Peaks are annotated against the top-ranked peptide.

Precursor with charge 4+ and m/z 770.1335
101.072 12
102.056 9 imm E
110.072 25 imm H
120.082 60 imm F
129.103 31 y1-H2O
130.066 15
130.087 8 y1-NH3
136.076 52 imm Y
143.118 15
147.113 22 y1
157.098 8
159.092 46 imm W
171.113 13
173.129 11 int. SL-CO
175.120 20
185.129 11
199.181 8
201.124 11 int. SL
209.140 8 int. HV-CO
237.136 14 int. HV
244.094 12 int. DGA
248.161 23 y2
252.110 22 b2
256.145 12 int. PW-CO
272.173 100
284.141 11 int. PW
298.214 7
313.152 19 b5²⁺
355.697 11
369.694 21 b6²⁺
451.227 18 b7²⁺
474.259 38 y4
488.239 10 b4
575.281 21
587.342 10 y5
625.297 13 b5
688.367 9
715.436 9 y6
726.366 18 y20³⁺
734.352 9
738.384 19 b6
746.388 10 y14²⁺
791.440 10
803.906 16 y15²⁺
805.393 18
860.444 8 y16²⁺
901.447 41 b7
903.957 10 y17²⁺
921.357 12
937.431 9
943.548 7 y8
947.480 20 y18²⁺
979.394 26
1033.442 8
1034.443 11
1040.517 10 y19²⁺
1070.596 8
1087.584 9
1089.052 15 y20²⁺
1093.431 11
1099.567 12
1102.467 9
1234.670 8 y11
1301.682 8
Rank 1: NHHVHLYPWSSLDGAEGSFDIKLPETK
Match probability: 0.99
Other candidates: nothing close
Modified residues: none
Formula: C140H205N37O42
Intensity explained: 63%
Backbone bonds with an ion: 18 of 26
Source protein: Serine/threonine-protein kinase MRCK beta (CDC42BPB, Q9Y5S2)
Observed mass: 3076.505 Da

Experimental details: The sample derives from Homo sapiens. Conditions of this sample: material: kidney tissue; method: LC-MS/MS, Q Exactive HF. The protease used was trypsin. Peptide fragmentation: HCD.